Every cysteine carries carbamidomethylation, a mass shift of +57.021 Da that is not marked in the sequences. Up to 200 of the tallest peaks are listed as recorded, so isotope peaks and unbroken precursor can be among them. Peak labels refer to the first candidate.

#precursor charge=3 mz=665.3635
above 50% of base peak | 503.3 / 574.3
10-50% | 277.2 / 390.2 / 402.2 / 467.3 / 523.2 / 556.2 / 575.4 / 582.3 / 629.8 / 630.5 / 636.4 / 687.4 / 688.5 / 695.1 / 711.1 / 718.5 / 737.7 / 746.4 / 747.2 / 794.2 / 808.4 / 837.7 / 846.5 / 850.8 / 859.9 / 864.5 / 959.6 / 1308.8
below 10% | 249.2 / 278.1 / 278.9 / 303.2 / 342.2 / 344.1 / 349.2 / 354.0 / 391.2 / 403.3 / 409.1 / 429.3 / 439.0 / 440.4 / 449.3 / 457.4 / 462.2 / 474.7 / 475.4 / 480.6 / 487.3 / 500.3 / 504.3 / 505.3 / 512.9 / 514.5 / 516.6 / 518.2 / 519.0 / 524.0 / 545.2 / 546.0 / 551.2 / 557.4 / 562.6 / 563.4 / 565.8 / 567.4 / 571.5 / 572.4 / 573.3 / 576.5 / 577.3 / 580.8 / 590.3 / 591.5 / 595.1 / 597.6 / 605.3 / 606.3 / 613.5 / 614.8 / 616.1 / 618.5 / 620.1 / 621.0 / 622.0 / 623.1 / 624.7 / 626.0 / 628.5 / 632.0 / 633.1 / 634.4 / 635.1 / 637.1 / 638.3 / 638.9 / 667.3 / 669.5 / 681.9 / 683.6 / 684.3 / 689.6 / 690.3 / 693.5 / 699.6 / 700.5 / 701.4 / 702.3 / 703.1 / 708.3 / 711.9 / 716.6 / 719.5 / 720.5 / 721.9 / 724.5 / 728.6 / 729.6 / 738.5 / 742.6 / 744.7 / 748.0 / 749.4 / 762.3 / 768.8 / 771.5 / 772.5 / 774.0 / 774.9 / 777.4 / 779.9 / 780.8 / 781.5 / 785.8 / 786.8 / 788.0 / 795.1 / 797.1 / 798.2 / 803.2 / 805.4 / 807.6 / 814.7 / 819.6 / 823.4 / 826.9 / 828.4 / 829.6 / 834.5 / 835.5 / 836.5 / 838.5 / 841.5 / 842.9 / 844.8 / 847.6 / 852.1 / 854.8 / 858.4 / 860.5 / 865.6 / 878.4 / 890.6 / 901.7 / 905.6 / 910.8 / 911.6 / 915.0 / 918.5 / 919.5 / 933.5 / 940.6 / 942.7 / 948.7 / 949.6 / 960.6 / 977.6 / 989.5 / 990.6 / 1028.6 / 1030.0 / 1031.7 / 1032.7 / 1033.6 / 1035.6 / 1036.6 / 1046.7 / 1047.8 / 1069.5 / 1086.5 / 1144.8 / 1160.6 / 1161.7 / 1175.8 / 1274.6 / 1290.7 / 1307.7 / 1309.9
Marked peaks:
y5: 574.3
y4 or b4: 503.3
y6: 687.4
y5 13C: 575.4
b7 or b15++: 846.5
b12++: 711.1
b15-H2O++: 837.7
b3: 390.2
b8: 959.6
b6: 718.5
b2: 277.2
y13++ or b13++: 746.4
y15++: 859.9
y3: 402.2
y14-H2O++: 794.2
b14++: 797.1
y12++: 703.1
b10: 1160.6
b14-H2O++: 788.0
y7: 834.5
b11: 1307.7
b5: 590.3
b8 13C: 960.6
y9: 1035.6
y9 13C: 1036.6
b3 13C: 391.2
b6 13C: 719.5
b10 13C: 1161.7
y3 13C: 403.3
Potential peptides:
1. FEILSQQISNFIATVQR [0.99]
Mods: none
Elemental formula: C90H144N24O27
Monoisotopic mass: 1993.0633 Da
Backbone bonds with an ion: 9 of 16
Species: Mesomycoplasma hyopneumoniae
Order not shown by the fragments: F1-E2, L4-S5, Q7-I8, S9-N10, A13-T14, V15-R17

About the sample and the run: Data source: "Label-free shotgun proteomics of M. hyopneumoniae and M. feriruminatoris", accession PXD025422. The study covers Mesomycoplasma hyopneumoniae 232 and Mycoplasma feriruminatoris. Experimental condition: strain: 232; material: cells; medium: Hayflick medium without glucose with 0.5% sodium pyruvate; time: 48 h growth. Cleavage enzyme: trypsin. Mass spectrometer: LTQ Orbitrap Velos. Fragmentation method: CID. Expect fragment mass errors of up to 0.5 m/z.